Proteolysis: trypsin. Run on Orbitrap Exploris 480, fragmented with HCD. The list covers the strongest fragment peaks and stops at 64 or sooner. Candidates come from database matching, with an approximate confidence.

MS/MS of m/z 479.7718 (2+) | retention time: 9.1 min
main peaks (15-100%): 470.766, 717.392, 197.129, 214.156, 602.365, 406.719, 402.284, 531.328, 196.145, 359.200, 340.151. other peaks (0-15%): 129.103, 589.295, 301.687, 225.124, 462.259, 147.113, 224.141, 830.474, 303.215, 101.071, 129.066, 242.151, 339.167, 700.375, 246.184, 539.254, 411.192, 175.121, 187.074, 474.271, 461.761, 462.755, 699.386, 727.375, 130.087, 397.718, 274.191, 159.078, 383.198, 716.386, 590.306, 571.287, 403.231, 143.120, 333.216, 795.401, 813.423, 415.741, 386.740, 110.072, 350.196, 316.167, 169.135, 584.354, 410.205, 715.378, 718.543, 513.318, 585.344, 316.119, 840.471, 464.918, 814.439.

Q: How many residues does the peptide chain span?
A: Length: 8 residues.

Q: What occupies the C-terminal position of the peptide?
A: K, lysine.

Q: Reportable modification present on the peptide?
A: Negative.

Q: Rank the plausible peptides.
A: QIDAEVRK (0.99)

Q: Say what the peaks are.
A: 147.11 is y1; 303.22 is y2; 402.28 is y3; 531.33 is y4; 602.37 is y5; 301.69 is y5^2+; 717.39 is y6; 359.20 is y6^2+; 830.47 is y7; 415.74 is y7^2+; 242.15 is b2; 406.72 is b7^2+; 129.10 is y1-18; 130.09 is y1-17; 513.32 is y4-18; 584.35 is y5-18; 585.34 is y5-17; 699.39 is y6-18; 350.20 is y6-18^2+; 224.14 is b2-18; 225.12 is b2-17; 339.17 is b3-18; 340.15 is b3-17; 410.21 is b4-18; 411.19 is b4-17; 539.25 is b5-18; 795.40 is b7-17; 397.72 is b7-18^2+; 101.07 is a1; 214.16 is a2; 470.77 is prec-18^2+; 159.08 is DA-28 internal; 187.07 is DA internal